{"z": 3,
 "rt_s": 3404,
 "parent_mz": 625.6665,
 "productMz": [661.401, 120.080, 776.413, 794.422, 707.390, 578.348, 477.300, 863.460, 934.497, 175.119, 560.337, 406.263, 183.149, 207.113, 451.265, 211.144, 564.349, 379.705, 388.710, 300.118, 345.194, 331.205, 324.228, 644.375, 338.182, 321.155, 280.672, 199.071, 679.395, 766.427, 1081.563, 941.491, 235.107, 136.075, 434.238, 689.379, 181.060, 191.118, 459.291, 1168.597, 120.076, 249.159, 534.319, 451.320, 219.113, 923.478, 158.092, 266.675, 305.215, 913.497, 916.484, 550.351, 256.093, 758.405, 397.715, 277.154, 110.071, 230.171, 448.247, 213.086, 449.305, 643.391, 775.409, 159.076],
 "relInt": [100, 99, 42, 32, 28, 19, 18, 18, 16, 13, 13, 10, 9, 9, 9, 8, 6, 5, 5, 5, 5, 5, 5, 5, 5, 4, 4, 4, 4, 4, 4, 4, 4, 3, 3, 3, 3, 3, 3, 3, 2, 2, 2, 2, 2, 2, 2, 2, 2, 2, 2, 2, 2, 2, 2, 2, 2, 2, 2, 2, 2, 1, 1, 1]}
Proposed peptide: [TMTpro]-TATESFASDPILYR
Reliability: very high, 99%
Calculated mass: 1873.9746 Da; Cleavages seen: 12 of 13; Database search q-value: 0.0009; From protein: Pyruvate kinase PKM (PKM, P14618); Neutral mass: 1873.978 Da; Stretches of unproven order: S8-D9
Assigned peaks: imm F 120.080; imm Y 136.075; y1-NH3+ 158.092; internal AS 159.076; y1+ 175.119; internal PI-CO 183.149; internal FA-CO 191.118; internal SF-CO 207.113; internal PI 211.144; internal DP 213.086; internal FA 219.113; internal SF 235.107; internal LY-CO 249.159; internal LY 277.154; internal SDP 300.118; tag ion 305.215; y2-NH3+ 321.155; internal PIL 324.228; y5++ 331.205; y2+ 338.182; b1+ 406.263; y3-NH3+ 434.238; a2+ 449.305; y3+ 451.265; b2-H2O+ 459.291; b2+ 477.300; a3+ 550.351; b3-H2O+ 560.337; y4+ 564.349; b3+ 578.348; y5-NH3+ 644.375; y5+ 661.401; a4+ 679.395; b4-H2O+ 689.379; b4+ 707.390; a5+ 766.427; b5-H2O+ 776.413; b5+ 794.422; y7+ 863.460; a6+ 913.497; y8-H2O+ 916.484; b6-H2O+ 923.478; y8+ 934.497; b6+ 941.491; y9+ 1081.563; y10+ 1168.597

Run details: The sample derives from Homo sapiens. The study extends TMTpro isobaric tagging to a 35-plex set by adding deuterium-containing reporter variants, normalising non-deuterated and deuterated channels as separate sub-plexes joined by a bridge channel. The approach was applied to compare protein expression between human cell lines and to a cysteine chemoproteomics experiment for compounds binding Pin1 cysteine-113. Conditions of this sample: material: cells. The enzyme used for digestion was trypsin. Spectra were acquired by HCD fragmentation.